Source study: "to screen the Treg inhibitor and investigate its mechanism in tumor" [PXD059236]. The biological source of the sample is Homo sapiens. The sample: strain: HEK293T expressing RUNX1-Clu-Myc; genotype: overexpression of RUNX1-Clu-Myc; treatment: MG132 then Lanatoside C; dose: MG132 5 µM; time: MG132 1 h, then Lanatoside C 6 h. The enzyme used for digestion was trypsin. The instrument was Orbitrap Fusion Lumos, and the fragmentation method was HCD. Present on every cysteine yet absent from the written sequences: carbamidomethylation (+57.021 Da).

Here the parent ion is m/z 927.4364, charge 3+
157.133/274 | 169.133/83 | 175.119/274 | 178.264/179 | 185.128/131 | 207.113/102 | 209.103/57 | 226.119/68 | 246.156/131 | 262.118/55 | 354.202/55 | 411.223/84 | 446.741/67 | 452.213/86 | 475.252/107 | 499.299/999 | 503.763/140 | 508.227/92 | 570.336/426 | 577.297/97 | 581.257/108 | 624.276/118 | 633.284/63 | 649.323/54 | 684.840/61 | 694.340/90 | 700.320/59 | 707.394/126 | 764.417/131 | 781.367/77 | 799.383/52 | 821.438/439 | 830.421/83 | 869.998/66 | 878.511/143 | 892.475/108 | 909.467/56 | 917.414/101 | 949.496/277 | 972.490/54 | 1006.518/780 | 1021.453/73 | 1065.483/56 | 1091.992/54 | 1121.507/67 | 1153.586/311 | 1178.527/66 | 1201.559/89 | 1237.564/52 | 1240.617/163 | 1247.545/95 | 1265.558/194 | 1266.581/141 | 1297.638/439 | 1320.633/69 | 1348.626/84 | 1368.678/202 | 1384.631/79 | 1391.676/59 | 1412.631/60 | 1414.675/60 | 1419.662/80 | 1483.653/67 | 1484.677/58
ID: AIEM[+15.9949]ERGNFGGSFAGSFGGAGGHAPGVAR, 99%
PTMs: oxidation on M4 | Mass error: -0.4 ppm | Share of listed intensity explained: 80% | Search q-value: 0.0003 | From protein: Heterogeneous nuclear ribonucleoprotein M (HNRNPM, P52272) | Residues: 622-650 | Organism: Homo sapiens | Neutral mass: 2779.287 Da
Assigned peaks:
157.133/274 <a2> | 169.133/83 <?> | 175.119/274 <y1> | 178.264/179 <?> | 185.128/131 <b2> | 207.113/102 <?> | 209.103/57 <internal HA> | 226.119/68 <internal APG> | 246.156/131 <y2> | 262.118/55 <internal NF> | 354.202/55 <y7++> | 411.223/84 <y9++> | 446.741/67 <y10++> | 452.213/86 <?> | 475.252/107 <y11++> | 499.299/999 <y5> | 503.763/140 <y12++> | 508.227/92 <?> | 570.336/426 <y6> | 577.297/97 <y13++> | 581.257/108 <b11-NH3++> | 624.276/118 <b12-H2O++> | 633.284/63 <b12++> | 649.323/54 <y15++> | 684.840/61 <y16++> | 694.340/90 <?> | 700.320/59 <?> | 707.394/126 <y7> | 764.417/131 <y8> | 781.367/77 <?> | 799.383/52 <?> | 821.438/439 <y9> | 830.421/83 <?> | 869.998/66 <?> | 878.511/143 <?> | 892.475/108 <y10> | 909.467/56 <?> | 917.414/101 <b8> | 949.496/277 <y11> | 972.490/54 <?> | 1006.518/780 <y12> | 1021.453/73 <?> | 1065.483/56 <?> | 1091.992/54 <?> | 1121.507/67 <b10> | 1153.586/311 <y13> | 1178.527/66 <b11> | 1201.559/89 <b12-CH4SO> | 1237.564/52 <a12> | 1240.617/163 <y14> | 1247.545/95 <b12-H2O> | 1265.558/194 <b12> | 1266.581/141 <?> | 1297.638/439 <y15> | 1320.633/69 <?> | 1348.626/84 <b13-CH4SO> | 1368.678/202 <y16> | 1384.631/79 <a13> | 1391.676/59 <?> | 1412.631/60 <b13> | 1414.675/60 <?> | 1419.662/80 <b14-CH4SO> | 1483.653/67 <b14> | 1484.677/58 <?>